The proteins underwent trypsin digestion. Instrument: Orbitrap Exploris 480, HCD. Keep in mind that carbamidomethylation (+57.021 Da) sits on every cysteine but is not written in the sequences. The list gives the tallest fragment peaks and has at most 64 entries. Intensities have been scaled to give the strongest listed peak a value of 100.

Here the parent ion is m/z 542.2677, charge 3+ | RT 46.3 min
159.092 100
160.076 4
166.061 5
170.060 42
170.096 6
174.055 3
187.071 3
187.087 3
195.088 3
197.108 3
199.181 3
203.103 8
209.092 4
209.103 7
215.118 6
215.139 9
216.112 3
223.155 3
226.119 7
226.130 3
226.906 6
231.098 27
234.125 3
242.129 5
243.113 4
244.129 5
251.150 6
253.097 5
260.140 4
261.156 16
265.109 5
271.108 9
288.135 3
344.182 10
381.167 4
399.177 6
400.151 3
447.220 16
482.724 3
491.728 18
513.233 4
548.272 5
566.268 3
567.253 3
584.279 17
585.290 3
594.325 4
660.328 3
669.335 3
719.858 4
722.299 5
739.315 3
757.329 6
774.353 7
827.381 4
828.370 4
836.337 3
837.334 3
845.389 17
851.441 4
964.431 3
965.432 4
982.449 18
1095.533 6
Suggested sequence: WTEIIHAW[Trp->Kynurenin]HGENK 90%
Modifications: oxidation to kynurenine on W8 | Chemical formula: C74H105N21O21 | Calculated monoisotopic mass: 1623.7794 Da | Error: +1.2 ppm | Cleavages seen: 9 of 12 | Neutral mass: 1623.781 Da
Labelled peaks: 159.09 = imm. W; 231.10 = TE internal; 982.45 = y8; 491.73 = y8^2; 584.28 = y5; 845.39 = y7; 261.16 = y2; 447.22 = y4; 344.18 = TEI internal; 203.10 = TE-CO internal; 774.35 = y6; 209.10 = HA internal; 1095.53 = y9; 757.33 = y6-NH3; 251.15 = IH internal; 399.18 = HAW[Trp->Kynurenin] internal; 244.13 = y2-NH3; 548.27 = y9^2; 851.44 = b7; 260.14 = a2; 965.43 = y8-NH3; 719.86 = y12^2; 828.37 = y7-NH3; 827.38 = y7-H2O; 964.43 = y8-H2O; 288.14 = b2; 195.09 = HG internal; 566.27 = y5-H2O; 669.34 = y11^2; 482.72 = y8-H2O^2; 187.09 = y3-NH3^2; 187.07 = GE internal; 660.33 = y11-H2O^2; 223.16 = IH-CO internal; 567.25 = y5-NH3